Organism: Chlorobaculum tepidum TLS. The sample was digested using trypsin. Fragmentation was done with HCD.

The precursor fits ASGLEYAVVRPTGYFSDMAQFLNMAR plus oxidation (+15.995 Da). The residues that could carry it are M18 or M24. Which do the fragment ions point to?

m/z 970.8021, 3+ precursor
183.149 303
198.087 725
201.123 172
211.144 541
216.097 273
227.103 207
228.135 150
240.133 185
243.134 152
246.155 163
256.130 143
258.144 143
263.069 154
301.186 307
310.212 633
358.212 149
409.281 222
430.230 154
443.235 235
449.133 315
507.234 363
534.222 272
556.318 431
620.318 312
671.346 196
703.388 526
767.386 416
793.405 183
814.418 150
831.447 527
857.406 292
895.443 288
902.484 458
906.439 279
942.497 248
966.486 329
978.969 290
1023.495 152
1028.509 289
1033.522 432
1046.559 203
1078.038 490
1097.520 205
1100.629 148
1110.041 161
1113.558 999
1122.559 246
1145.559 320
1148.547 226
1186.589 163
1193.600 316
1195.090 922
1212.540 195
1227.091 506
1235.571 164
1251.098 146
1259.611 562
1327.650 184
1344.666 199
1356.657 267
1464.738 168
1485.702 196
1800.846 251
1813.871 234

The ion evidence from y4 at 507.234, y6 at 767.386 and b23 2+ at 1259.611 matches a modified M24 and not a modification on M18. The modification is located at M24, i.e. ASGLEYAVVRPTGYFSDMAQFLNM(+15.99)AR.

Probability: 99%
Peak annotations:
- 246.155: y2 +AR
- 507.234: y4 +NM(+15.99)
- 620.318: y5 +L
- 767.386: y6 +F
- 895.443: y7 +Q
- 966.486: y8 +A
- 1097.520: y9 +M
- 1212.540: y10 +D
- 1110.041: y19 2+
- 1145.559: y20 2+ +A
- 1227.091: y21 2+ +Y
- 216.097: b3 +ASG
- 1046.559: b10
- 1464.738: b14
- 1813.871: b17 +FSD
- 1259.611: b23 2+
- 443.235: y4-CH4SO
- 556.318: y5-CH4SO
- 703.388: y6-CH4SO
- 831.447: y7-CH4SO
- 902.484: y8-CH4SO
- 1033.522: y9-CH4SO
- 1148.547: y10-CH4SO
- 1078.038: y19-CH4SO 2+
- 1113.558: y20-CH4SO 2+
- 1195.090: y21-CH4SO 2+
- 198.087: b3-H2O
- 1251.098: b23-NH3 2+
- 240.133: internal SGL-H2O
- 256.130: internal PTG
- 258.144: internal SGL